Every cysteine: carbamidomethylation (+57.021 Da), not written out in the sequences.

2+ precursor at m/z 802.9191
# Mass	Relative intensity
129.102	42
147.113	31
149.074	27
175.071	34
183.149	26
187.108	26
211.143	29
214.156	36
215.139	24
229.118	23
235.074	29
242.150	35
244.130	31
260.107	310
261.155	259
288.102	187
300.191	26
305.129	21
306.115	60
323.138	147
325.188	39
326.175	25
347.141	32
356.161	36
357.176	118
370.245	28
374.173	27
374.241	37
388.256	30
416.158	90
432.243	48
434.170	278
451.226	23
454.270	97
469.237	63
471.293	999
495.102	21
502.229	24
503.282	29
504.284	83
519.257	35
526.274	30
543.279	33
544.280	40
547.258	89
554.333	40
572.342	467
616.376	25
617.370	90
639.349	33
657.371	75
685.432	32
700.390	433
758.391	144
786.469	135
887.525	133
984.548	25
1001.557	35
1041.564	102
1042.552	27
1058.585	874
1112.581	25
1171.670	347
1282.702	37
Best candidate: SSMQIGNTTITPLNK - 99%
Modifications: none
Monoisotopic mass: 1603.8240 Da
Precursor error: -0.2 ppm
Protein: Uncharacterized protein LOC113494928 isoform X1 (LOC113494928, A0A7E5VLU0)
Organism: Trichoplusia ni
Precursor neutral mass: 1603.824 Da
Residues whose order the peaks leave open: none
Peak annotations: {"129.102": "y1-H2O", "147.113": "y1", "175.071": "b2", "183.149": "PL-CO internal", "211.143": "PL internal", "214.156": "QI-CO internal", "215.139": "TI internal", "242.150": "QI internal", "244.130": "y2-NH3", "260.107": "MQ internal", "261.155": "y2", "288.102": "b3-H2O", "306.115": "b3", "325.188": "PLN internal", "347.141": "SMQ internal", "374.241": "y3", "416.158": "b4-H2O", "434.170": "b4", "454.270": "y4-NH3", "471.293": "y4", "519.257": "a5", "547.258": "b5", "554.333": "y5-H2O", "572.342": "y5", "685.432": "y6", "786.469": "y7", "887.525": "y8", "984.548": "y9-NH3", "1001.557": "y9", "1041.564": "y10-NH3", "1058.585": "y10", "1171.670": "y11", "1282.702": "y12-NH3"}

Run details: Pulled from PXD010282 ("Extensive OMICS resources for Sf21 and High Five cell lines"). Species in the dataset: Spodoptera frugiperda and Trichoplusia ni. The sample: strain: High Five; material: cells; extract: tryptic peptides, high pH reversed-phase prefractionated; method: MaxQuant Andromeda peak list, HCD FTMS. Proteins were digested with trypsin. Processing: isotope clusters collapsed and converted to charge 1; other peaks left as measured.